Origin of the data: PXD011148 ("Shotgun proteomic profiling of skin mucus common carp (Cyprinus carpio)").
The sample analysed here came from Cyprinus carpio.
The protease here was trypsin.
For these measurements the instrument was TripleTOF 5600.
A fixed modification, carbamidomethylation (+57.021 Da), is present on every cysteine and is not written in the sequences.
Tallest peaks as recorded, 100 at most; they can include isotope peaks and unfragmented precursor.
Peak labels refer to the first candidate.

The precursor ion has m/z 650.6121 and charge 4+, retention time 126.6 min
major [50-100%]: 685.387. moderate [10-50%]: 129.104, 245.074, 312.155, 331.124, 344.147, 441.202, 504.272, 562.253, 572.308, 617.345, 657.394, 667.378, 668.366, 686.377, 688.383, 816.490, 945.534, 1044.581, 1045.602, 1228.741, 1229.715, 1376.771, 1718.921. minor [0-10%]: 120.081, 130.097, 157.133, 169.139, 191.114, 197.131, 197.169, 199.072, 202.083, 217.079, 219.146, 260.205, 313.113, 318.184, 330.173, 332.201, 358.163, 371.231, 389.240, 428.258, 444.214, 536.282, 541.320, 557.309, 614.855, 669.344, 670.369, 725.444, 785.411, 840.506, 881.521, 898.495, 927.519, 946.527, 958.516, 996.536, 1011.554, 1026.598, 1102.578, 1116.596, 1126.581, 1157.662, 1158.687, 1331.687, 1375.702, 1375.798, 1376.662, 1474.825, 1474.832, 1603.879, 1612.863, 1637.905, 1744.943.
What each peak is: [(120.081, "imm. F"), (202.083, "int(NS)"), (245.074, "int(DE)"), (312.155, "int(PVD)"), (313.113, "int(NSE-H2O)"), (331.124, "int(NSE)"), (344.147, "int(VDE)"), (358.163, "int(IDE)"), (371.231, "y3-H2O"), (389.240, "y3"), (504.272, "y4"), (572.308, "b5"), (614.855, "y11++"), (617.345, "y5"), (657.394, "a6"), (667.378, "b6-H2O"), (668.366, "b6-NH3"), (670.369, "y6-H2O"), (685.387, "b6"), (688.383, "y6"), (816.490, "y7"), (881.521, "b8"), (927.519, "y8-H2O"), (945.534, "y8"), (996.536, "b9"), (1026.598, "y9-H2O"), (1044.581, "y9"), (1157.662, "y10"), (1375.798, "y12"), (1474.832, "y13"), (1603.879, "y14"), (1637.905, "b15-NH3"), (1718.921, "y15")]
Best match: KINSELPVDEVFAIVEKAIDELK
Conf.: confident
Formula: C118H195N27O38 | Intensity explained: 61% | Cleavages seen: 15 of 22 | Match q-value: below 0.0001 | Order not fixed by the main ion series: K1-E5, P7-V8, E21-K23